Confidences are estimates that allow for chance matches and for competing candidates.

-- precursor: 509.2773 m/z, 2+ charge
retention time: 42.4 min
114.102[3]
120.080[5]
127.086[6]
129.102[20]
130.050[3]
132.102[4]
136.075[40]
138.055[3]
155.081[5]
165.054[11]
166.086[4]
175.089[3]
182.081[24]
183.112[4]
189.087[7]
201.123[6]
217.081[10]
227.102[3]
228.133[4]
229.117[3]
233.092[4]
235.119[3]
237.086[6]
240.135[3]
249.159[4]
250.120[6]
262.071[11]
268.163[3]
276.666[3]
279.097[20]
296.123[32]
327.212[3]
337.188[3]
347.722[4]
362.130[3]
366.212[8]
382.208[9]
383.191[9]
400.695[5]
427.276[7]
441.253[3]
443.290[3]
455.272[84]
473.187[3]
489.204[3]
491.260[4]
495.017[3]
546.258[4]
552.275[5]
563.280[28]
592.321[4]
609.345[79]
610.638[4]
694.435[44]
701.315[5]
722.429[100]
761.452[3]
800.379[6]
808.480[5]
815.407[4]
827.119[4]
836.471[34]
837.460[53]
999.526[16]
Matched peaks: y_1 +Y = 182.081, y_2 +N = 296.123, y_5 +PGI = 563.280, b_3 +RVA = 327.212, b_4 +Q = 455.272, b_5++ +P = 276.666, b_6 +G = 609.345, b_7 +I = 722.429, b_8 +N = 836.471, y_2-NH3 = 279.097, y_5-NH3 = 546.258, b_6-NH3 = 592.321, a_4 = 427.276, a_7 = 694.435, a_8 = 808.480, internal-PG-CO = 127.086, internal-PG = 155.081, internal-IN = 228.133, internal-PGI = 268.163, internal-PGIN = 382.208, Y immonium = 136.075
Putative IDs: {"RVAQPGINY": 0.99}
Theoretical neutral mass: 1016.5403 Da; Matched intensity: 66%; Bonds covered: 6 of 8; Order taken from the database: R1-A3

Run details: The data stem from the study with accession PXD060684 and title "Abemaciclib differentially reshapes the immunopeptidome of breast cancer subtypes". Biological source: Homo sapiens. Conditions of this sample: strain: CAMA-1; material: cell line; health: breast adenocarcinoma (HR+); treatment: abemaciclib. Data were acquired on peptides that had not been treated with a protease. The experiment used LTQ FT as its mass spectrometer.